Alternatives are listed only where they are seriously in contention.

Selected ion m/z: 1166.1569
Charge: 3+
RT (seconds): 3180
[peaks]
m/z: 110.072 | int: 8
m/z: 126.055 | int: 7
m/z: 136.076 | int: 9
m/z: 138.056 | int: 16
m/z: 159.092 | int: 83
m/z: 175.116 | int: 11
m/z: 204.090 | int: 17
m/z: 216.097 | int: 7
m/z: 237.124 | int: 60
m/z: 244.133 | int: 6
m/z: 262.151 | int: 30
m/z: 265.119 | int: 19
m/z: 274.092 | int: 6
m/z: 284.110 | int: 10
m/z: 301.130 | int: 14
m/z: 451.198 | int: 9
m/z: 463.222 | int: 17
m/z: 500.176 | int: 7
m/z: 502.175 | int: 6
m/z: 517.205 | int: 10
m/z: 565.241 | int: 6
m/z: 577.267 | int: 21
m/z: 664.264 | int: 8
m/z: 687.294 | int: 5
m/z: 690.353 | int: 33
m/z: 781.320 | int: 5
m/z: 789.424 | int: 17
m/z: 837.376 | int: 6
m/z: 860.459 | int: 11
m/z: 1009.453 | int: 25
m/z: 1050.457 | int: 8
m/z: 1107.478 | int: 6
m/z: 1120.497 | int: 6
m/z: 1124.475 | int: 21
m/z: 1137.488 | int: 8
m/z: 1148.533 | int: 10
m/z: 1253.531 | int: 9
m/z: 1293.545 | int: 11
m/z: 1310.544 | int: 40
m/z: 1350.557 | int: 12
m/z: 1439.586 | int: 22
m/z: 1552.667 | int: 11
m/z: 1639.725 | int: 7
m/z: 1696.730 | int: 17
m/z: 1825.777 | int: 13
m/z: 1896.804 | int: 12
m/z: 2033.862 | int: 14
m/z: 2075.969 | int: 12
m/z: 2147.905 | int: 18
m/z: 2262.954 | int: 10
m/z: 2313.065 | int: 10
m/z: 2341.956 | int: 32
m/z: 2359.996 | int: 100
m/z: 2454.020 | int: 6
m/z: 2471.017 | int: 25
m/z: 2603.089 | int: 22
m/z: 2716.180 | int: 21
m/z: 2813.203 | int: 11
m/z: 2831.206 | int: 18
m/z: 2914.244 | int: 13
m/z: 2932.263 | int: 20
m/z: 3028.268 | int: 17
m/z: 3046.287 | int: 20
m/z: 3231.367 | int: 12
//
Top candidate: TYWNTDLNEPN[Deamidated]NHAEGSLEGEDC[Methylthio]AVLNSNSR (low, 60%); alternatively TYWNTDLNEPNN[Deamidated]HAEGSLEGEDC[Methylthio]AVLNSNSR (very low, 35%)
Source protein: C-type lectin domain family 4 member F (EOD39_21389, A0A444UST5) | Protein positions: 85-115
Fragment ions (best match):
175.116  y1
262.151  y2
463.222  y4
577.267  y5
690.353  y6
789.424  y7
860.459  y8
1009.453  y9
1124.475  y10
1253.531  y11
1310.544  y12
1439.586  y13
1552.667  y14
1639.725  y15
1696.730  y16
1825.777  y17
1896.804  y18
2033.862  y19
2147.905  y20
2262.954  y21
2359.996  y22
2603.089  y24
2716.180  y25
2831.206  y26
2932.263  y27
3046.287  y28
265.119  b2
451.198  b3
565.241  b4
781.320  b6
1137.488  b9
1107.478  y10-NH3
1293.545  y12-NH3
2341.956  y22-H2O
2813.203  y26-H2O
2914.244  y27-H2O
3028.268  y28-H2O
2471.017  b22-NH3
237.124  a2
216.097  int(NT)
301.130  int(WN)
517.205  int(WNTD)
110.072  H immonium
136.076  Y immonium
159.092  W immonium

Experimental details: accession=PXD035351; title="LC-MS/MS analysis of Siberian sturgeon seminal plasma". The sample originates from Acipenser baerii. Proteomic characterisation of seminal plasma from mature male Siberian sturgeon after hormone-induced spermiation, combining gel-free LC-MS/MS with 2DE and blue native/SDS-PAGE. There are no experimental groups; six males were sampled and each sample was acquired over several MS1 scan ranges. enzyme=trypsin. Measured on Orbitrap Exploris 480.